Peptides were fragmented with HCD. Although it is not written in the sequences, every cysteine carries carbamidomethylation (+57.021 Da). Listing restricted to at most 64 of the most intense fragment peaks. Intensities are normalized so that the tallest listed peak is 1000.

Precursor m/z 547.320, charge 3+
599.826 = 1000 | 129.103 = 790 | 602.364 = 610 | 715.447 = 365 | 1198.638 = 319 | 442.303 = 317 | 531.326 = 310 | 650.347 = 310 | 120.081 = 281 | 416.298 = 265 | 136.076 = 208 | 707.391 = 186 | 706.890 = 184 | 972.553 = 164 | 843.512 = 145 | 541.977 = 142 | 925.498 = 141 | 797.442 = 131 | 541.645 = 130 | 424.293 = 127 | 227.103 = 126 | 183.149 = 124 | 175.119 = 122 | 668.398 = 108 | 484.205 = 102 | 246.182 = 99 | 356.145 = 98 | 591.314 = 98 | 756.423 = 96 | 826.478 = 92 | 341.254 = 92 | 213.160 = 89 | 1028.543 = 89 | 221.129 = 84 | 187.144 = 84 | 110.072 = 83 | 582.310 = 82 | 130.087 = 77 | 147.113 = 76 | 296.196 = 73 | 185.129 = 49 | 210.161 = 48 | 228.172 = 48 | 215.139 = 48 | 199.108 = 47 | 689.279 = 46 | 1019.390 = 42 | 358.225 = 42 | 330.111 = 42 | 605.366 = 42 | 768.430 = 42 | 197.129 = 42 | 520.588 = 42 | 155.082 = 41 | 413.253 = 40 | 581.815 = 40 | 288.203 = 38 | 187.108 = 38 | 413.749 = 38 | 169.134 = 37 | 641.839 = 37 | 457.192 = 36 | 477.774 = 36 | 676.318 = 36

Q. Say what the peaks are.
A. 175.119 (y1) | 288.203 (y2) | 416.298 (y3) | 531.326 (y4) | 602.364 (y5) | 715.447 (y6) | 358.225 (y6²⁺) | 843.512 (y7) | 972.553 (y8) | 1198.638 (y10) | 599.826 (y10²⁺) | 650.347 (y11²⁺) | 706.890 (y12²⁺) | 756.423 (y13²⁺) | 228.172 (b2) | 341.254 (b3) | 442.303 (b4) | 668.398 (b6) | 797.442 (b7) | 925.498 (b8) | 826.478 (y7-NH3) | 413.253 (y7-H2O²⁺) | 413.749 (y7-NH3²⁺) | 477.774 (y8-H2O²⁺) | 591.314 (y10-NH3²⁺) | 641.839 (y11-NH3²⁺) | 210.161 (b2-H2O) | 424.293 (b4-H2O) | 541.645 (parent-NH3³⁺) | 185.129 (internal-LA) | 187.144 (internal-LT-CO) | 197.129 (internal-LT-H2O) | 199.108 (internal-TP) | 213.160 (internal-VL) | 215.139 (internal-LT) | 227.103 (internal-PE) | 356.145 (internal-PEE) | 457.192 (internal-TPEE) | 484.205 (internal-PEEQ) | 541.977 (parent-NH3³⁺ 13C) | 707.391 (y12²⁺ 13C)

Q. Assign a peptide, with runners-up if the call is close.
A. KVLTPEEQLADKLR 0.99